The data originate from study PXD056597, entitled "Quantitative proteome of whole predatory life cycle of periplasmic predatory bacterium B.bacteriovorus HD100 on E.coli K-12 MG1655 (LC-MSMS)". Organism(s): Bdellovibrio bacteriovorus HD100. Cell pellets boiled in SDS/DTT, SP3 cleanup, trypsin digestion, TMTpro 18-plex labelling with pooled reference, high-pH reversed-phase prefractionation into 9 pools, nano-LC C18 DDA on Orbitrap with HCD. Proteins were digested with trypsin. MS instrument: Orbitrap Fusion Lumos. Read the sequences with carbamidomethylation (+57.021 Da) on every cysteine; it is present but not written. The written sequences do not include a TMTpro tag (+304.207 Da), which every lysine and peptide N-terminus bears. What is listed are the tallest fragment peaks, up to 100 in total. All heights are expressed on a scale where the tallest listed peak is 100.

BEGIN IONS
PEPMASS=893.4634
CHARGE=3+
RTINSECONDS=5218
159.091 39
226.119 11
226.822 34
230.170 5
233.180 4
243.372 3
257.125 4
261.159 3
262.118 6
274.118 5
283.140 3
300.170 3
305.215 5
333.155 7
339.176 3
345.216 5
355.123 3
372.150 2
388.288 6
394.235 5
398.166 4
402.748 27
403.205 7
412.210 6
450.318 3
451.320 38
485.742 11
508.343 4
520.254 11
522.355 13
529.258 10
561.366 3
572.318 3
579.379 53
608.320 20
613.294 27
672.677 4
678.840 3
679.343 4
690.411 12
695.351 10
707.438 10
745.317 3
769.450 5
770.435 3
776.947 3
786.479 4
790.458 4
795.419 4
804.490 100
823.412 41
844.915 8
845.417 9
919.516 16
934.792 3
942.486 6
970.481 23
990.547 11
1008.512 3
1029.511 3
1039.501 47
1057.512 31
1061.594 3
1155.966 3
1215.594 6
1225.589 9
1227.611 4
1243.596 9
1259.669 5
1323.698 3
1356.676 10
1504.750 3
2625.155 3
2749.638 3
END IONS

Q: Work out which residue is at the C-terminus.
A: K (lysine).

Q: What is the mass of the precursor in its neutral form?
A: 2677.368 Da, the result of (m/z minus 1.00728) times 3.

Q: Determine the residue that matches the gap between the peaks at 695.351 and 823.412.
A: Spacing 128.061 -> glutamine (Q), residue mass 128.059.

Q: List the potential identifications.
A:
1. STDSQFSWLFNAADPQGAK - 0.99

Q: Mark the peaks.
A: imm W 159.091; int PQ 226.119; int NAA 257.125; int LF 261.159; int FN 262.118; int SW 274.118; int PQG 283.140; int WL 300.170; cleaved tag 305.215; int FNA 333.155; int NAAD 372.150; y5-17^2+ 394.235; int DPQG 398.166; y5^2+ 402.748; y1 451.320; y2 522.355; y3-18 561.366; y3 579.379; b3 608.320; y4-17 690.411; b4 695.351; y4 707.438; a5 795.419; y5 804.490; b5 823.412; y6 919.516; a6 942.486; b6 970.481; y7 990.547; a7 1029.511; b7-18 1039.501; b7 1057.512; y8 1061.594; a8 1215.594; b8-18 1225.589; b8 1243.596; b9 1356.676

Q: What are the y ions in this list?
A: y1, y2, y3, y4, y5, y6, y7 and y8.